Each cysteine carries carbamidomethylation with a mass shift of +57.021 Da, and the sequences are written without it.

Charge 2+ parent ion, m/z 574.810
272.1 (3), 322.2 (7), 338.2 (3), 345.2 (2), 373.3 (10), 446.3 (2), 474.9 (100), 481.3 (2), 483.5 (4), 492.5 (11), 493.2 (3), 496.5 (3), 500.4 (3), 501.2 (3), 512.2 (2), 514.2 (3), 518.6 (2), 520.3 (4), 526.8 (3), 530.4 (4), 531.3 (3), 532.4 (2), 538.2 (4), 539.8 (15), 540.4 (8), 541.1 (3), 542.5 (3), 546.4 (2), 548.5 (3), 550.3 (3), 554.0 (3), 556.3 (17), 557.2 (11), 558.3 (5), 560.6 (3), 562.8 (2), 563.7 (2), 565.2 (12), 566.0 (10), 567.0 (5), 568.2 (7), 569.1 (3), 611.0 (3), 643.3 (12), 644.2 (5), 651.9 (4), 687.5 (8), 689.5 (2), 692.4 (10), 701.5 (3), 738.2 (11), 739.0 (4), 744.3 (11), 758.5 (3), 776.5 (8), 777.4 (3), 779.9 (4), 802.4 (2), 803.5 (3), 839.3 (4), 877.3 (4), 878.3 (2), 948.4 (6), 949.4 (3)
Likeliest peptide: SLPAM(ox)IFTPR
Probability: 98%
Next best: none
PTMs: oxidation on M5
Molecular formula: C52H85N13O14S
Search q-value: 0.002
Protein: Aromatase (CYP19A1, O46512)
Protein's organism: Equus caballus
Precursor neutral mass: 1147.605 Da
Assignments:
272.1 3 y2
322.2 7 ?
338.2 3 ?
345.2 2 ?
373.3 10 y3
446.3 2 ?
474.9 100 y8 2+
481.3 2 ?
483.5 4 ?
492.5 11 ?
493.2 3 ?
496.5 3 ?
500.4 3 ?
501.2 3 ?
512.2 2 ?
514.2 3 ?
518.6 2 ?
520.3 4 y4
526.8 3 ?
530.4 4 ?
531.3 3 ?
532.4 2 ?
538.2 4 ?
539.8 15 ?
540.4 8 ?
541.1 3 ?
542.5 3 ?
546.4 2 ?
548.5 3 ?
550.3 3 ?
554.0 3 ?
556.3 17 ?
557.2 11 ?
558.3 5 ?
560.6 3 ?
562.8 2 ?
563.7 2 ?
565.2 12 ?
566.0 10 ?
567.0 5 ?
568.2 7 ?
569.1 3 ?
611.0 3 ?
643.3 12 ?
644.2 5 ?
651.9 4 ?
687.5 8 ?
689.5 2 ?
692.4 10 ?
701.5 3 ?
738.2 11 ?
739.0 4 ?
744.3 11 ?
758.5 3 b7-H2O
776.5 8 b7
777.4 3 b7 iso1
779.9 4 ?
802.4 2 ?
803.5 3 ?
839.3 4 ?
877.3 4 ?
878.3 2 ?
948.4 6 ?
949.4 3 ?

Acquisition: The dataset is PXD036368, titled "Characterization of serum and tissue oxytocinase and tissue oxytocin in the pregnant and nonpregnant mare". Sample origin: Equus caballus. The protease here was trypsin. The instrument was Orbitrap Fusion. Fragment masses are of low resolution, good to about 0.5 m/z.